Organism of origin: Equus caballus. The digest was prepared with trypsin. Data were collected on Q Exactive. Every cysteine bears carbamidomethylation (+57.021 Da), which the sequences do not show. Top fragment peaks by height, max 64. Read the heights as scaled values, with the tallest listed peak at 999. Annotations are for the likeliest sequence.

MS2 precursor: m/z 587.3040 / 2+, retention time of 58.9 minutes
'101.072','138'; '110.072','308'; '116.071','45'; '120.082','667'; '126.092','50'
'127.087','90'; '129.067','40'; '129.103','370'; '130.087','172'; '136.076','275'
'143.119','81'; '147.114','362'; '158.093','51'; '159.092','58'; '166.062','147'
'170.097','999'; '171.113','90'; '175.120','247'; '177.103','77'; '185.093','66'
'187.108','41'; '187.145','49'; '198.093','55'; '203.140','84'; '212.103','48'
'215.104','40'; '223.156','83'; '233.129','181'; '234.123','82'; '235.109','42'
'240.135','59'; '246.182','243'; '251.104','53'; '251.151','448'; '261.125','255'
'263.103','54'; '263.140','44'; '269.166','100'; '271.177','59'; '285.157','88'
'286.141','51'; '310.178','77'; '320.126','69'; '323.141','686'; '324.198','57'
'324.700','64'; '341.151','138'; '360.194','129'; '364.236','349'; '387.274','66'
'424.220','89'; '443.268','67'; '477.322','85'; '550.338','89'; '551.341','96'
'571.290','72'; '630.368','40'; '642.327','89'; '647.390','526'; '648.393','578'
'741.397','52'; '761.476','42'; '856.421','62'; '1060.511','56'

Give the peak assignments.
y1 +K at 147.114 | y2 +Y at 310.178 | y3 +N at 424.220 | y4 +F at 571.290 | y5 +A at 642.327 | y6 +V at 741.397 | y7 +D at 856.421 | y9 +GF at 1060.511 | b2 +IG at 171.113 | y1-H2O at 129.103 | y1-NH3 at 130.087 | a2 at 143.119 | internal-DVA at 286.141 | internal-GFD at 320.126 | imm F at 120.082 | imm Y at 136.076

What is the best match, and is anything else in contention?
1. IGFDVAFNYK 99%

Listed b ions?
b2.

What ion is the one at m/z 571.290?
Peak m/z 571.290 -> y4: the last 4 residues (FNYK), charge 1+.